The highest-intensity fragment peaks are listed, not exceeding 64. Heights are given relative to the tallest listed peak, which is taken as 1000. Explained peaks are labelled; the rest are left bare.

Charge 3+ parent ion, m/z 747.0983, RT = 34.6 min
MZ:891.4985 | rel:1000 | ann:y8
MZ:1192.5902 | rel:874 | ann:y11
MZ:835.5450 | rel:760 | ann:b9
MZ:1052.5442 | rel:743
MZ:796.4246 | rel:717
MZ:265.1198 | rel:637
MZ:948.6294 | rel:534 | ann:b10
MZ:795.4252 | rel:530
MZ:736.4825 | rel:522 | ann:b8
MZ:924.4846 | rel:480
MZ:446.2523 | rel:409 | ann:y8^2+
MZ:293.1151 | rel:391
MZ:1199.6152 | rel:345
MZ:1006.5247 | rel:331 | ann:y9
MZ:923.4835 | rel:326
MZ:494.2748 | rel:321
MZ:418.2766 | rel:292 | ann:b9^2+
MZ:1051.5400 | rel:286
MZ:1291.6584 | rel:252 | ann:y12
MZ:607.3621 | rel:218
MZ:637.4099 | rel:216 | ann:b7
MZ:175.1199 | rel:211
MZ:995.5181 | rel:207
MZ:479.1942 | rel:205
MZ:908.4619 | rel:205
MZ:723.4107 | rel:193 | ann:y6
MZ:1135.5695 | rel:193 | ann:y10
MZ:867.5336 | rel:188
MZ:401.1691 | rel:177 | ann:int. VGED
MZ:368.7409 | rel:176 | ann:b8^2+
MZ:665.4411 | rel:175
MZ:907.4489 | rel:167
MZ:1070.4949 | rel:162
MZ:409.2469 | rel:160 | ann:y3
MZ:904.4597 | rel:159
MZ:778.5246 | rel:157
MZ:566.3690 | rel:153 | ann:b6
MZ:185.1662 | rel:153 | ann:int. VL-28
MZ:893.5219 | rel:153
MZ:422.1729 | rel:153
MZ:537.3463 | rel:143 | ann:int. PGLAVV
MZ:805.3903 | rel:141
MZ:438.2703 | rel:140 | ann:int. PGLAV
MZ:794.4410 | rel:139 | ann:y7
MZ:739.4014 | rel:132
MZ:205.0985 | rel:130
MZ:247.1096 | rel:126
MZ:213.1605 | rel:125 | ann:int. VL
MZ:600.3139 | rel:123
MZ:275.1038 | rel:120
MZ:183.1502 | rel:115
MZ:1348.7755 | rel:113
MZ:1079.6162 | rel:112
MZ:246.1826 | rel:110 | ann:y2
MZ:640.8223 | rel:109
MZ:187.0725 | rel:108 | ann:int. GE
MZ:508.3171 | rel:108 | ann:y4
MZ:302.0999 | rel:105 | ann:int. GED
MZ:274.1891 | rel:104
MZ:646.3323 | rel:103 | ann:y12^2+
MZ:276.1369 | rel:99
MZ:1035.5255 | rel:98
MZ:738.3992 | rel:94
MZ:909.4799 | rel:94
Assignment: GLKPGLAVVLVGEDPASQVYVK
P(correct): 99%
Could also be: -
Mods: none | Elemental formula: C103H171N25O30 | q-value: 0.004 | Precursor neutral mass: 2238.273 Da | Stretches of unproven order: G1-L6, S17-Q18, V21-K22

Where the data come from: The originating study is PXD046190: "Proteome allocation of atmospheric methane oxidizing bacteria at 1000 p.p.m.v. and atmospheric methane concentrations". Species in the dataset: Methylocystis rosea SV97 and Methylocapsa palsarum. Lyophilized filter-grown cells sonicated in urea/SDC/TEAB, reduced with DTT, alkylated with IAA, digested with Lys-C and trypsin, SDC precipitated, C18 cleanup; label-free LC-MS/MS on Orbitrap Exploris 480. Recorded for this sample: strain: MG08; material: cells from filter culture. The peptides result from digestion with trypsin. Fragmentation: HCD; instrument: Orbitrap Exploris 480.